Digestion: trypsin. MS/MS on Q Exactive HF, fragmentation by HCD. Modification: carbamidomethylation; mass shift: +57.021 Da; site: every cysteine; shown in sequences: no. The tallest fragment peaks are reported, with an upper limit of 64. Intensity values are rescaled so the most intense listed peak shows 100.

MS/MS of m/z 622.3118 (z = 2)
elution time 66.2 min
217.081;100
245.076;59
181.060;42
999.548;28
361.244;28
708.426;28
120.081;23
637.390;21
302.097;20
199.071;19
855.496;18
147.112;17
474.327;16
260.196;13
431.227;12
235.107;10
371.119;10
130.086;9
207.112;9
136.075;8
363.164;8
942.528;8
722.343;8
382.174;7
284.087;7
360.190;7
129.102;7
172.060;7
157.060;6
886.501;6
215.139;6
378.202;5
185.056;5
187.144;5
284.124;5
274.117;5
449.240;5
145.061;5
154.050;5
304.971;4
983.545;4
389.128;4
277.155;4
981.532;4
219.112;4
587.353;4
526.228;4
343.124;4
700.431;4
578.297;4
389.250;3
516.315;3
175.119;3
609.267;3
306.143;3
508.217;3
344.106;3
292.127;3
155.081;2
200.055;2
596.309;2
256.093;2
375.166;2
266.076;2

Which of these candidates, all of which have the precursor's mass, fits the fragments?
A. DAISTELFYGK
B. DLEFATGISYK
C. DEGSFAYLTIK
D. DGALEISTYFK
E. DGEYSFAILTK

C: DEGSFAYLTIK.

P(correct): 99%
Labelled peaks:
m/z 147.11: y1
m/z 260.20: y2
m/z 361.24: y3
m/z 474.33: y4
m/z 637.39: y5
m/z 708.43: y6
m/z 855.50: y7
m/z 942.53: y8
m/z 999.55: y9
m/z 245.08: b2
m/z 302.10: b3
m/z 389.13: b4
m/z 129.10: y1-H2O
m/z 130.09: y1-NH3
m/z 981.53: y9-H2O
m/z 284.09: b3-H2O
m/z 371.12: b4-H2O
m/z 217.08: a2
m/z 187.14: int(LT-CO)
m/z 207.11: int(SF-CO)
m/z 215.14: int(LT)
m/z 219.11: int(FA)
m/z 235.11: int(SF)
m/z 274.12: int(GSF-H2O)
m/z 277.16: int(YL)
m/z 292.13: int(GSF)
m/z 306.14: int(SFA)
m/z 360.19: int(YLT-H2O)
m/z 363.16: int(GSFA)
m/z 378.20: int(YLT)
m/z 382.17: int(FAY)
m/z 449.24: int(AYLT)
m/z 120.08: immonium F
m/z 136.08: immonium Y
Probably mixed in: GSDHSASLEPGELAELVR, 3+, precursor 622.98. Ions: b2 145.06, y1 175.12, y4 516.32, y5 587.35, y6 700.43, y8 886.50, y9 983.55